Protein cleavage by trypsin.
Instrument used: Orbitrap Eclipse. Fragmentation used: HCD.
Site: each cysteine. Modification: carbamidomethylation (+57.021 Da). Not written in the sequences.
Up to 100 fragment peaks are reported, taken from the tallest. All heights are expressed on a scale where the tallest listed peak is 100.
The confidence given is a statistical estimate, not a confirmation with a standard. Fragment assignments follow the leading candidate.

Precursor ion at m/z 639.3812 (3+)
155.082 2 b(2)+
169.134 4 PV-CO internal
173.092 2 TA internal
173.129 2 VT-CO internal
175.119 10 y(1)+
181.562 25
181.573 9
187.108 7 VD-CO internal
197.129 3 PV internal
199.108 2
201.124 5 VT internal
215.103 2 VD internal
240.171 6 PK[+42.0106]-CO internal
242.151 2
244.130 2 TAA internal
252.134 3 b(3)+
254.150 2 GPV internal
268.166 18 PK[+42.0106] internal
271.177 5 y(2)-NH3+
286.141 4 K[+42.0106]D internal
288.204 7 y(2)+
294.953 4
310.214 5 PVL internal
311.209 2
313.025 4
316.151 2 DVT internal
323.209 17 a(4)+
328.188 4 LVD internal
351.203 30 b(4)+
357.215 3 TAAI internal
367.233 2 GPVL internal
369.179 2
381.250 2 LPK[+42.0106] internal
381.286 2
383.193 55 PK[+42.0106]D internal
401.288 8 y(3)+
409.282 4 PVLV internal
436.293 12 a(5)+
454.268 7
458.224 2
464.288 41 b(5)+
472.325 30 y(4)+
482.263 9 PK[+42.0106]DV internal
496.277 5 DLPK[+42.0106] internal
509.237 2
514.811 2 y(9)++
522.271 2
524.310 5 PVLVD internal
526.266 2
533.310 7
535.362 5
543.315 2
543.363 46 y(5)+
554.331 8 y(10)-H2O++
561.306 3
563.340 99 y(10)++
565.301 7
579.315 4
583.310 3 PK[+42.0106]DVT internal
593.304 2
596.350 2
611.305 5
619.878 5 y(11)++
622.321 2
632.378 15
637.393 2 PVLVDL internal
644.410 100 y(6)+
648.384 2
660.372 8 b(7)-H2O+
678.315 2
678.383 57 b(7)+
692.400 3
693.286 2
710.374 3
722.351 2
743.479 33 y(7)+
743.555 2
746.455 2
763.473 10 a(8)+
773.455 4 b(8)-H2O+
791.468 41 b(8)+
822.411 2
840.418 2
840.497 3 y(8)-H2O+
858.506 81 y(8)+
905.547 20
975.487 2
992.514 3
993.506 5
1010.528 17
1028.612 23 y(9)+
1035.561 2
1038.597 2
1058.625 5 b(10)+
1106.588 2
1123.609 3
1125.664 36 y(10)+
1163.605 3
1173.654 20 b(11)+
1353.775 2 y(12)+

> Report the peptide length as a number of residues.
18 amino acid residues.

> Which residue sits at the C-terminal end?
R (arginine).

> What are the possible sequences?
* PGPVLVDLPK[+42.0106]DVTAAILR - firm